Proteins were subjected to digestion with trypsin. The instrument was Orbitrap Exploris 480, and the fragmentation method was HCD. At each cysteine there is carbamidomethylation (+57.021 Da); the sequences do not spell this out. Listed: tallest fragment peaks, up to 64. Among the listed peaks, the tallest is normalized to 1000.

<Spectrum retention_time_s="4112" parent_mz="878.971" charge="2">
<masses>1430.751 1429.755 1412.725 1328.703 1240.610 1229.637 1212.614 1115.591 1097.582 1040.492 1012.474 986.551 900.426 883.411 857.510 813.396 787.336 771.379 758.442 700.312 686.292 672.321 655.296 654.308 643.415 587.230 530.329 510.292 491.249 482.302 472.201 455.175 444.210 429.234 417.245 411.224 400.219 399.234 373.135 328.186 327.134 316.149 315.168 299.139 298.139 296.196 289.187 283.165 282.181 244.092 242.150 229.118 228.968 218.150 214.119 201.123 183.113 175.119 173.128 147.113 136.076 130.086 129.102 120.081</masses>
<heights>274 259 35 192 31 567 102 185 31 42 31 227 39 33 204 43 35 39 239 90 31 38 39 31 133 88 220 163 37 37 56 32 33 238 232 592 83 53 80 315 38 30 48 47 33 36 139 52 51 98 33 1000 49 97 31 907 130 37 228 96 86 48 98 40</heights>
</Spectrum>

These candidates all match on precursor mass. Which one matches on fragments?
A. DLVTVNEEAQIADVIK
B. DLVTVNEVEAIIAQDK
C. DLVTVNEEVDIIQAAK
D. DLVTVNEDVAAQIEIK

Answer: C
Count of matched b and y ions: 13 for A, 11 for B, 17 for C and 10 for D.

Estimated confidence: confident, 99%
Explained peaks: y1 147.11, y2 218.15, y3 289.19, y4 417.25, y5 530.33, y6 643.42, y7 758.44, y8 857.51, y9 986.55, y10 1115.59, y11 1229.64, y12 1328.70, y13 1429.76, b2 229.12, b3 328.19, b4 429.23, b8 900.43, y1-H2O 129.10, y1-NH3 130.09, y4-H2O 399.23, y4-NH3 400.22, y10-H2O 1097.58, y11-NH3 1212.61, y13-NH3 1412.73, b4-H2O 411.22, b5-H2O 510.29, b8-NH3 883.41, a2 201.12, int. VN 214.12, int. IQ 242.15, int. NE 244.09, int. TVN 315.17, int. NEE 373.14, int. TVNE 444.21, int. VNEE 472.20, y13 M+1 1430.75